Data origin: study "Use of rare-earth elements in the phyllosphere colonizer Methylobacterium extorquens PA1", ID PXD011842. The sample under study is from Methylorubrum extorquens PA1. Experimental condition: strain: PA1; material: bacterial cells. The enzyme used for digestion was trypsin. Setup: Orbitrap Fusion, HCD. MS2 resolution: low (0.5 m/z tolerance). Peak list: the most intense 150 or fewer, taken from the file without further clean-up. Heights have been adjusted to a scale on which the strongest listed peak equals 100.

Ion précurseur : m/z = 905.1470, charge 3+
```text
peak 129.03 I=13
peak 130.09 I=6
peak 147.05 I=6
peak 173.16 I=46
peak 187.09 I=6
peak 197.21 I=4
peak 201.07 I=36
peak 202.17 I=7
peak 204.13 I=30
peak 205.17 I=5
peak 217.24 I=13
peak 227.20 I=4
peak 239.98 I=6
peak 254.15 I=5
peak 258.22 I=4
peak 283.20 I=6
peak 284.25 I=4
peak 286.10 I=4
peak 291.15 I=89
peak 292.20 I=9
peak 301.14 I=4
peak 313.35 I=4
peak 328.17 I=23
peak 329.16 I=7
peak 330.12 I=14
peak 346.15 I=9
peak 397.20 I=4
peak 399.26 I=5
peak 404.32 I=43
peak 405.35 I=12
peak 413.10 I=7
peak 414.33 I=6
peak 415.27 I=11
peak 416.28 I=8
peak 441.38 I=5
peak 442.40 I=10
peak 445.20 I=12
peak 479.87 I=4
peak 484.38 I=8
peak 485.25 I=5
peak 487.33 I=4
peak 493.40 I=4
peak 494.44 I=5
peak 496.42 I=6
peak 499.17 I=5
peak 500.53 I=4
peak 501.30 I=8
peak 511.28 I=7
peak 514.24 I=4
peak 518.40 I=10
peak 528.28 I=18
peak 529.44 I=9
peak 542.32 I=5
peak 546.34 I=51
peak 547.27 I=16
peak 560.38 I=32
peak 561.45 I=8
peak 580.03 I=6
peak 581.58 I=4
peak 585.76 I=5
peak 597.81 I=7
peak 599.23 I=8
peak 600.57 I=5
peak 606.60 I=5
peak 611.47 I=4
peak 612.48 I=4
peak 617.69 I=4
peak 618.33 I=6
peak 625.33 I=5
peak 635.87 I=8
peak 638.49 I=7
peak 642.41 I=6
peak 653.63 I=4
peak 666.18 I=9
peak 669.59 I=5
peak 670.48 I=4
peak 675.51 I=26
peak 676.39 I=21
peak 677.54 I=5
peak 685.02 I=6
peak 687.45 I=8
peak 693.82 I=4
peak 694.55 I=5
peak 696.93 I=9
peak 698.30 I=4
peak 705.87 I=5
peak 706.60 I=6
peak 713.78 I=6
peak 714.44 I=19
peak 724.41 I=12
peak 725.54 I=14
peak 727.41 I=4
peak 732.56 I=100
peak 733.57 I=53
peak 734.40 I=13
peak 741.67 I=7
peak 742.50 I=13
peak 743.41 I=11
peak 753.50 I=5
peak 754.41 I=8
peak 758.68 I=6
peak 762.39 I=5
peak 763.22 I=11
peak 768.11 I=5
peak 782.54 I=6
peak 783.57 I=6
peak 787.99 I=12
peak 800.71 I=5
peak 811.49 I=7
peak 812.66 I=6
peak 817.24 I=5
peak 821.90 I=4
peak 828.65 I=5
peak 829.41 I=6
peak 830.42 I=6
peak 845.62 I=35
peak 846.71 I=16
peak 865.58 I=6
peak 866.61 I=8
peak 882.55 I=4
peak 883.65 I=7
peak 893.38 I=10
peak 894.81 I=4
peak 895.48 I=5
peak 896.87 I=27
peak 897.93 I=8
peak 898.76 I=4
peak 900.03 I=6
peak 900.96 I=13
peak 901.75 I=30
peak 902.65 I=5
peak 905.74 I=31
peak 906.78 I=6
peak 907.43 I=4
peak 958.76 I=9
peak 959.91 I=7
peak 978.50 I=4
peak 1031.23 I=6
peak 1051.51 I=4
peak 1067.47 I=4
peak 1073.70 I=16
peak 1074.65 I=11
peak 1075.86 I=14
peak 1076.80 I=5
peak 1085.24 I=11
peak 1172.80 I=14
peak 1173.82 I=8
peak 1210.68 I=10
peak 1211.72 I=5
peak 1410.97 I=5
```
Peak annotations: y1 at 147.05 | y2 at 204.13 | y3 at 291.15 | y4 at 404.32 | y6 at 560.38 | y7 at 675.51 | y8 at 732.56 | y9 at 845.62 | y10 at 958.76 | y11 at 1073.70 | y12 at 1172.80 | b2 at 201.07 | b3 at 330.12 | b4 at 445.20 | b5 at 546.34 | b7 at 742.50 | b8 at 829.41 | y22-H2O^2 at 1075.86 | b5-H2O at 528.28 | b7-H2O at 724.41 | a2 at 173.16 | a5 at 518.40 | y8-H2O or a7 at 714.44 | y4 13C at 405.35 | b5 13C at 547.27 | y6 13C at 561.45 | y8 13C at 733.57 | y9 13C at 846.71 | y10 13C at 959.91 | y11 13C at 1074.65 | y12 13C at 1173.82
Ranked matches:
* SIEDTPVSAEQLGTIVDLIGDGVISGK 99%
Mods: none; Theoretical neutral mass: 2712.4069 Da; Matched intensity: 48%; Backbone bonds with an ion: 17 of 26; Protein: Aspartyl/glutamyl-tRNA(Asn/Gln) amidotransferase subunit B (gatB, A9VWZ8); Protein positions: 374-400; Precursor neutral mass: 2712.419 Da; Residues the ladder does not order: S1-I2, P6-V7, A9-I15, G22-V23